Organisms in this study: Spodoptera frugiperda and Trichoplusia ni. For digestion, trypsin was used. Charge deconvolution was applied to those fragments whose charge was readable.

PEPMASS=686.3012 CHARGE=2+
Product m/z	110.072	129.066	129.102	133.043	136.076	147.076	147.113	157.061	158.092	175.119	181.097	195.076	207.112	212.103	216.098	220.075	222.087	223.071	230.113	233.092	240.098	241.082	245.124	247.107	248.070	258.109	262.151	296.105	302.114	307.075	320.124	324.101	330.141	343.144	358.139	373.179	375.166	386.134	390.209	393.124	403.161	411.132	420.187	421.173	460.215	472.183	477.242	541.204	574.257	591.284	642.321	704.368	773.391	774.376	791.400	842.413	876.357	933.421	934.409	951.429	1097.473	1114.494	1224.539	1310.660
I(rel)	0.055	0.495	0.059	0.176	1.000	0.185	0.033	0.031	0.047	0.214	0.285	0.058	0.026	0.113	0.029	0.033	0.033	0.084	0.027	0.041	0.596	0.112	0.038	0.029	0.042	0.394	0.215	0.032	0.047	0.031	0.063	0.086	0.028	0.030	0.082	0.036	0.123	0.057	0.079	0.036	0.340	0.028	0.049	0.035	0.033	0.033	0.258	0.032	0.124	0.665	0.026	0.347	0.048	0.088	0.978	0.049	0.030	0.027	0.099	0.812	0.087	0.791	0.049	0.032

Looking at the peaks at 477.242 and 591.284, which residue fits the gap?
With a residue mass of 114.043, asparagine (N) matches the gap of 114.042.

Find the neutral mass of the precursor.
In daltons, 1370.588, from (m/z − 1.00728) × 2.

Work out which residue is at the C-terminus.
That is arginine (R).

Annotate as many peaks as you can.
175.119 y1, 262.151 y2, 390.209 y3, 477.242 y4, 591.284 y5, 704.368 y6, 791.400 y7, 951.429 y8, 1114.494 y9, 258.109 b2, 421.173 b3, 158.092 y1-NH3, 245.124 y2-NH3, 373.179 y3-NH3, 460.215 y4-NH3, 574.257 y5-NH3, 773.391 y7-H2O, 774.376 y7-NH3, 933.421 y8-H2O, 934.409 y8-NH3, 1097.473 y9-NH3, 1224.539 y10-H2O, 240.098 b2-H2O, 241.082 b2-NH3, 403.161 b3-H2O, 230.113 a2, 216.098 int(SQ), 220.075 int(C[+57.0215]S-CO), 248.070 int(C[+57.0215]S), 296.105 int(YC[+57.0215]-CO), 324.101 int(YC[+57.0215]), 330.141 int(NSQ), 393.124 int(YC[+57.0215]S-H2O), 411.132 int(YC[+57.0215]S), 133.043 Imm-C(cam), 136.076 Imm-Y

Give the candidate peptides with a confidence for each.
EQYC[+57.0215]SINSQSR
Assignment confidence: 0.99

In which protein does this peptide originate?
KAT8 regulatory NSL complex subunit 2 (LOC118279798, A0A9R0DJ02, Spodoptera frugiperda), residues 338 to 348.